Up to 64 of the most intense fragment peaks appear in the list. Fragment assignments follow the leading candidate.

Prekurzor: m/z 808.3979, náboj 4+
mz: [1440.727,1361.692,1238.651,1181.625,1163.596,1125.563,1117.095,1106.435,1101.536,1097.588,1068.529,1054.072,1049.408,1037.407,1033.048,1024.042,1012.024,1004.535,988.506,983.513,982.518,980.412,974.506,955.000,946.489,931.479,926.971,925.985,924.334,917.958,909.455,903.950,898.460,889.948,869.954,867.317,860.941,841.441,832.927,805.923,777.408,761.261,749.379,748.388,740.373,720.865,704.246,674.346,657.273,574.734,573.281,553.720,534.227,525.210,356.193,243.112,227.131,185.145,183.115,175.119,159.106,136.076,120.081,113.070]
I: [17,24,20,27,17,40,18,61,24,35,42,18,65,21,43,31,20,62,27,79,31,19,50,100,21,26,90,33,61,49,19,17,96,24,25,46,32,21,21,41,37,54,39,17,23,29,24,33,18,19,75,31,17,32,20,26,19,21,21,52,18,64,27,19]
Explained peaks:
- y1 +R, 175.12
- y6, 674.35
- y8 +EK, 931.48
- y10 +LH, 1181.63
- y12 +C(cam)V, 1440.73
- y12++, 720.87
- y13++ +L, 777.41
- y14++ +Q, 841.44
- y15++ +N, 898.46
- y16++ +L, 955.00
- y17++ +V, 1004.54
- y18++ +V, 1054.07
- y19++ +S, 1097.59
- b6, 761.26
- b7 +Y, 924.33
- b8 +L, 1037.41
- y14-NH3++, 832.93
- y15-NH3++, 889.95
- y16-NH3++, 946.49
- b9-H2O, 1106.44
- internal LNQ, 356.19
- immonium Y, 136.08
Call: MPC(cam)AE(cam)DYLSVVLNQLC(cam)VLHEKTPVSDR, probability 20% or M(cam)PC(cam)AEDYLSVVLNQLC(cam)VLHEKTPVSDR, probability 20% or MPC(cam)AED(cam)YLSVVLNQLC(cam)VLHEKTPVSDR, probability 15% or (cam)-MPC(cam)AEDYLSVVLNQLC(cam)VLHEKTPVSDR, probability 15%
The site of the modification is ambiguous.

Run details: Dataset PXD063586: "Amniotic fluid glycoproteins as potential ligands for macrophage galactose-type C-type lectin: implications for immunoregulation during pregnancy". The sample was prepared from Homo sapiens. The study tests whether human amniotic fluid glycoproteins bind the macrophage galactose-type C-type lectin (MGL, CLEC10A), a possible immunoregulatory route during pregnancy. Amniotic fluid proteins were isolated by MGL pull-down and by the GalNAc-binding lectins WFL and VVL, and identified by LC-MS/MS. MGL-isolated proteins were also separated by gel into fractions. Recorded for this sample: material: amniotic fluid. Digestion protease: trypsin. Analysis was carried out on Orbitrap Exploris 480.